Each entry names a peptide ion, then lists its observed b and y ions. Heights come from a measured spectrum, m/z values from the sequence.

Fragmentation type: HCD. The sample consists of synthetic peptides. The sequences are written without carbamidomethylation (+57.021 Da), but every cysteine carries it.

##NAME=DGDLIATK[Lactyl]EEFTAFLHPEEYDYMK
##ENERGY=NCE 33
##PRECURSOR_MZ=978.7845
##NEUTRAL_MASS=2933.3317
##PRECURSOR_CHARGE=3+
m/e	rel_int	ion
147.1128	10	y1
173.0557	12	b2
288.0826	100	b3
401.1667	42	b4
441.2166	10	y3
556.2435	6	y4
848.3495	6	y6
979.4807	31	b17^2
1074.4448	47	y8
1125.0090	5	y17^2
1175.5328	7	y18^2
1211.5038	20	y9
1324.5878	14	y10
1471.6562	9	y11
1542.6934	11	y12

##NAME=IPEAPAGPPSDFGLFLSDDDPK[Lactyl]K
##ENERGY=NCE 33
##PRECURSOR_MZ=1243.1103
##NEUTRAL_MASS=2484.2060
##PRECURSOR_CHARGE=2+
m/e	rel_int	ion
147.1128	5	y1
211.1441	13	b2
340.1867	21	b3
347.2289	12	y2
411.2238	26	b4
444.2816	100	y3
508.2766	1	b5
559.3086	12	y4
579.3137	8	b6
636.3351	8	b7
674.3356	11	y5
789.3625	9	y6
876.3945	18	y7
876.9200	4	y15^2
925.4464	25	y16^2
953.9571	7	y17^2
989.4756	14	y18^2
989.4786	14	y8
1032.4996	5	b11
1038.0021	16	y19^2
1073.5206	5	y20^2
1136.5470	16	y9
1179.5681	2	b12
1186.5682	2	y22^2
1236.5895	3	b13
1249.6311	5	y10
1306.6525	13	y11
1453.7209	15	y12
1496.7421	2	b15
1568.7479	4	y13
1655.7799	5	y14
1752.8326	10	y15
1849.8854	11	y16
1906.9069	6	y17
1977.9440	2	y18

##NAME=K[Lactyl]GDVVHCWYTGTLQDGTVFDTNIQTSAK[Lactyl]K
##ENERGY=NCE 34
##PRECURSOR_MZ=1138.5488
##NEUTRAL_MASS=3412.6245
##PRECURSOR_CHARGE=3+
m/e	rel_int	ion
258.1448	50	b2
347.2289	100	y2
373.1718	44	b3
418.2660	33	y3
606.3457	64	y5
708.3675	43	b6
1324.6743	70	y11

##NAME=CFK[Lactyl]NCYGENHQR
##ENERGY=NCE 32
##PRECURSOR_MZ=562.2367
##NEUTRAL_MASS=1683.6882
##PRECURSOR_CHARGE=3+
m/e	rel_int	ion
175.1190	38	y1
220.6219	5	y3^2
277.6433	2	y4^2
303.1775	16	y2
342.1646	13	y5^2
370.6754	9	y6^2
440.2365	20	y3
452.2070	28	y7^2
473.1833	1	b6^2
554.2794	46	y4
683.3220	23	y5
740.3434	100	y6
903.4067	40	y7

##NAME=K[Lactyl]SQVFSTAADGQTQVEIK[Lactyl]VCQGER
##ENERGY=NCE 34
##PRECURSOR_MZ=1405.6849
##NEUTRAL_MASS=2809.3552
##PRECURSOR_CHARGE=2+
m/e	rel_int	ion
175.1190	30	y1
288.1554	33	b2
361.1830	24	y3
416.2140	100	b3
489.2416	26	y4
515.2824	69	b4
662.3508	12	b5

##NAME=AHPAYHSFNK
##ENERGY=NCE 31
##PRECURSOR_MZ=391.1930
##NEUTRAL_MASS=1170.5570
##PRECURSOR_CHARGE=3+
m/e	rel_int	ion
147.1128	15	y1
209.1033	100	b2
261.1557	14	y2
306.1561	1	b3
316.6612	5	y5^2
339.1613	1	b6^2
377.1932	4	b4
382.6774	5	b7^2
398.1928	10	y6^2
408.2242	4	y3
433.7114	7	y7^2
482.2378	50	y8^2
495.2562	22	y4
540.2565	1	b5
632.3151	14	y5
677.3154	1	b6
795.3784	13	y6
866.4155	16	y7
963.4683	1	y8

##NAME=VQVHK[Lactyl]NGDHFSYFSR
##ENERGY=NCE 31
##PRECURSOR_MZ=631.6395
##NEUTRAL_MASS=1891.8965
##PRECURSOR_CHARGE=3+
m/e	rel_int	ion
175.1190	38	y1
228.1343	100	b2
262.1510	8	y2
330.1610	10	y5^2
464.2616	4	b4
472.2247	15	y7^2
475.7382	1	b8^2
544.2676	13	b9^2
572.2827	10	y4
617.8018	2	b10^2
659.3148	28	y5
664.3777	5	b5
715.3284	11	y11^2
742.8495	2	b12^2
778.4206	2	b6
783.8578	36	y12^2
806.3832	23	y6
816.3837	5	b13^2
833.3920	21	y13^2
835.4421	1	b7
859.8997	1	b14^2
897.4213	5	y14^2
943.4421	11	y7
950.4690	12	b8
1058.4690	1	y8
1087.5280	1	b9
1115.4905	4	y9
1229.5334	4	y10
1429.6495	7	y11

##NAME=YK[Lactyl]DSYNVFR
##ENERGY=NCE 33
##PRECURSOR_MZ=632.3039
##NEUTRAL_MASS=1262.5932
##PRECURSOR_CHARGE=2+
m/e	rel_int	ion
175.1190	30	y1
322.1874	10	y2
364.1867	9	b2
421.2558	3	y3
479.2137	5	b3
535.2987	6	y4
550.7722	4	y8^2
698.3621	8	y5
785.3940	37	y6
900.4210	100	y7
1100.5371	23	y8

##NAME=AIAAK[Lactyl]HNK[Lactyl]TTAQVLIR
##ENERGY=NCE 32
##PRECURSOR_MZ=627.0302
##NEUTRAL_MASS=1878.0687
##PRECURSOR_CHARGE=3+
m/e	rel_int	ion
175.1190	20	y1
185.1284	65	b2
256.1656	17	b3
288.2030	8	y2
314.7107	1	y5^2
327.2027	2	b4
401.2871	21	y3
489.7720	13	b8^2
500.3555	22	y4
540.2958	3	b9^2
551.3350	2	y9^2
590.8196	1	b10^2
608.3564	1	y10^2
664.3777	5	b6
676.8859	27	y11^2
690.3675	1	b12^2
699.4512	21	y6
776.9439	16	y12^2
778.4206	5	b7
800.4988	33	y7
812.4625	21	y13^2
847.9810	100	y14^2
901.5466	26	y8
904.5231	2	y15^2
978.5367	7	b8
1079.5844	2	b9
1101.6626	9	y9
1180.6321	1	b10
1215.7056	16	y10
1251.6692	1	b11
1352.7645	11	y11

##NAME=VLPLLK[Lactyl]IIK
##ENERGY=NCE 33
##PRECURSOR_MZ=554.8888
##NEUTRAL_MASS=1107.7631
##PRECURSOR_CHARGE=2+
m/e	rel_int	ion
147.1128	12	y1
213.1598	16	b2
260.1969	6	y2
310.2125	2	b3
373.2809	5	y3
448.8126	100	y7^2
505.3546	1	y8^2
573.3970	14	y4
686.4811	47	y5
799.5651	31	y6
896.6179	80	y7
1009.7020	1	y8

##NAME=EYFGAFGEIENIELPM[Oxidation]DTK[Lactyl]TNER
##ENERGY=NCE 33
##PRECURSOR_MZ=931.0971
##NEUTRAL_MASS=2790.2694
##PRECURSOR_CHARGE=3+
m/e	rel_int	ion
175.1190	12	y1
293.1132	16	b2
304.1616	4	y2
360.1878	1	y5^2
410.7116	1	y6^2
418.2045	10	y3
440.1816	3	b3
497.2031	3	b4
519.2521	21	y4
541.7428	3	y8^2
568.2402	9	b5
590.2692	98	y9^2
646.8112	8	y10^2
715.3086	7	b6
719.3682	16	y5
772.3301	5	b7
820.4159	39	y6
901.3727	14	b8
935.4429	47	y7
1014.4567	9	b9
1082.4783	18	y8
1143.4993	10	b10
1179.5310	100	y9
1257.5422	11	b11
1292.6151	14	y10
1370.6263	4	b12
1421.6577	12	y11
1499.6689	2	b13
1534.7417	2	y12
1648.7847	1	y13

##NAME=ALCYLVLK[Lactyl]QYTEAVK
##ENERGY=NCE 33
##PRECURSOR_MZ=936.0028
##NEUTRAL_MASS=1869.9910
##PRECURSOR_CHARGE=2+
m/e	rel_int	ion
147.1128	27	y1
185.1284	23	b2
246.1812	12	y2
317.2183	18	y3
446.2609	22	y4
547.3086	34	y5
710.3719	41	y6
838.4305	45	y7
1038.5466	81	y8
1151.6306	100	y9
1161.6337	2	b9
1250.6991	84	y10
1363.7832	38	y11
1526.8464	16	y12

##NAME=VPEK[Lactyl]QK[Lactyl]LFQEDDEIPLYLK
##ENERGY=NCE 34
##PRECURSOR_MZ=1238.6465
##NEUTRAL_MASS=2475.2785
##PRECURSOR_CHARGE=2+
m/e	rel_int	ion
147.1128	10	y1
197.1284	7	b2
260.1969	14	y2
326.1711	5	b3
423.2602	22	y3
526.2871	13	b4
536.3442	4	y4
633.3970	100	y5
654.3457	16	b5
746.4811	8	y6
755.3772	19	y12^2
854.4618	20	b6
875.5237	5	y7
967.5459	19	b7
990.5506	4	y8
1105.5775	5	y9
1114.6143	9	b8
1234.6201	7	y10
1242.6729	6	b9
1362.6787	6	y11
1371.7155	2	b10
1509.7472	14	y12
1622.8312	6	y13
1730.8119	3	b13
1822.9473	4	y14
1843.8960	2	b14